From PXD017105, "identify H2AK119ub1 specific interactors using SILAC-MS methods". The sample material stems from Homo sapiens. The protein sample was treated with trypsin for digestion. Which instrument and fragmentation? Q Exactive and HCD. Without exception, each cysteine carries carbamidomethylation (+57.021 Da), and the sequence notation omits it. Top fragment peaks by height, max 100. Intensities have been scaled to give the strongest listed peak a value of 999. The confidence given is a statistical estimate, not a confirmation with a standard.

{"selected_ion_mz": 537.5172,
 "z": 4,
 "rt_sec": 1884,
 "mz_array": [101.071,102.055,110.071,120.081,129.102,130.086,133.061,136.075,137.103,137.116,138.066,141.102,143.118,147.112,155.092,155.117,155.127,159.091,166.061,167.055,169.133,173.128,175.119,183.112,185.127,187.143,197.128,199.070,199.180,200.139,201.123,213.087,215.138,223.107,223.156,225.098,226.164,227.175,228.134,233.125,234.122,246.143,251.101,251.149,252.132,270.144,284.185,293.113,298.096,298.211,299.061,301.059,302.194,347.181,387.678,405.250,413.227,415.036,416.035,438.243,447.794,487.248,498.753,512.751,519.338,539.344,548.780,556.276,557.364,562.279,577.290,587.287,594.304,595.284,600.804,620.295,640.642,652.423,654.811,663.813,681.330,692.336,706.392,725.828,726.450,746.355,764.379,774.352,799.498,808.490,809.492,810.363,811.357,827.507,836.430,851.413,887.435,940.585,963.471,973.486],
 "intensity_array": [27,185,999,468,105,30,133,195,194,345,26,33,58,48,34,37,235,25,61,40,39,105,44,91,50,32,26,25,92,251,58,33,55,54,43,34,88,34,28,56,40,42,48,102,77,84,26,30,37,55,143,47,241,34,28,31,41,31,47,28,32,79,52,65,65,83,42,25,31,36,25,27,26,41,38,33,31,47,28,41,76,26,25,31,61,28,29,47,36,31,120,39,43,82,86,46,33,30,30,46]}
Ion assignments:
* 155.13 = y1
* 302.19 = y2
* 594.30 = y4
* 681.33 = y5
* 810.36 = y6
* 640.64 = y15+++
* 228.13 = b2
* 600.80 = b10++
* 137.12 = y1-H2O
* 284.19 = y2-H2O
* 413.23 = y3-H2O
* 347.18 = b3-H2O
* 200.14 = a2
* 102.06 = Imm-E
* 110.07 = Imm-H
* 120.08 = Imm-F
* 136.08 = Imm-Y
Best candidate: NLHCALR(+10)PLDHESYEFK(+8) - moderate, 70%